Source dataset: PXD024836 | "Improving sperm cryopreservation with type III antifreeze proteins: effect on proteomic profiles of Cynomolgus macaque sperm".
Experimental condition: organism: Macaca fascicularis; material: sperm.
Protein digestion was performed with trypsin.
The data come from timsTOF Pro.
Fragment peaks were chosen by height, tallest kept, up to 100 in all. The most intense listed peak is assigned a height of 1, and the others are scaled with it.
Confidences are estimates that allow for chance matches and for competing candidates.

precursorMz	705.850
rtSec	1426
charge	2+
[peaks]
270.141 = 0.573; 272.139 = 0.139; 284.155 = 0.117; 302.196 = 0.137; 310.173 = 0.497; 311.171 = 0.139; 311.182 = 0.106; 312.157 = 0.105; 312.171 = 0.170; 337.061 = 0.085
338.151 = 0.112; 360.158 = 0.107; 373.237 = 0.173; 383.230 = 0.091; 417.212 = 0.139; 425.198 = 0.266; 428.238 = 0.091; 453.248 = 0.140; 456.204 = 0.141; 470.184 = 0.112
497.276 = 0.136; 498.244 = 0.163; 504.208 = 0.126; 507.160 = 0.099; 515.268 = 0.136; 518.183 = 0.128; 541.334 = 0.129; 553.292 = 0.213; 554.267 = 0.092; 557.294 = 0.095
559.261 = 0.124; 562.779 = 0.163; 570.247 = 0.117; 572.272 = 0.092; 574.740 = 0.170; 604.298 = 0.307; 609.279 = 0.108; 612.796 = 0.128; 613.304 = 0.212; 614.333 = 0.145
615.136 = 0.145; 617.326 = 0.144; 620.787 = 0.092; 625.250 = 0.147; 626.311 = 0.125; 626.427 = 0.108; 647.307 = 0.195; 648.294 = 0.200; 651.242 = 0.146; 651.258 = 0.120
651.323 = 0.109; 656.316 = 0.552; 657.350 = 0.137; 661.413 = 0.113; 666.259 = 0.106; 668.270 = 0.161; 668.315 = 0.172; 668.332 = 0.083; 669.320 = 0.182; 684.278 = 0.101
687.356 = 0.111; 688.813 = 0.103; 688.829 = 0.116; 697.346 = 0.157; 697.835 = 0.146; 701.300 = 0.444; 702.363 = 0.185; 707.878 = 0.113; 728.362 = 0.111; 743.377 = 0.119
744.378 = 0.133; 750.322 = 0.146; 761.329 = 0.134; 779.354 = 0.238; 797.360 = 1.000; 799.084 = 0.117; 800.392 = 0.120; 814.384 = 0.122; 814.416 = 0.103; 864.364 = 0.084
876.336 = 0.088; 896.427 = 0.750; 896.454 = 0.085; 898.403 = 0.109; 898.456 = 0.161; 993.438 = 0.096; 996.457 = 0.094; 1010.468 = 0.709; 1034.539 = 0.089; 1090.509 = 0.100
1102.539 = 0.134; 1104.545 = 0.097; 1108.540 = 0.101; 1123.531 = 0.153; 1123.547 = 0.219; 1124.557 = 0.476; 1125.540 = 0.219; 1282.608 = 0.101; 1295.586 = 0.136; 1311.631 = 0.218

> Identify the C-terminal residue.
Lysine [K].

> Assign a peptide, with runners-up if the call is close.
VSTLNVEDKDYK (prob. 99%)

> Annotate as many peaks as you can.
310.173 -> y2 | 425.198 -> y3 | 553.292 -> y4 | 668.315 -> y5 | 797.360 -> y6 | 896.427 -> y7 | 1010.468 -> y8 | 1123.547 -> y9 | 612.796 -> y10++ | 1311.631 -> y11 | 656.316 -> y11++ | 779.354 -> y6-H2O | 993.438 -> y8-NH3 | 647.307 -> y11-H2O++ | 270.141 -> b3-H2O | 383.230 -> b4-H2O | 697.346 -> prec-NH3++

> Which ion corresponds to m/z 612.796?
For m/z 612.796, the assignment is y10++: the last 10 residues (TLNVEDKDYK), charge 2+.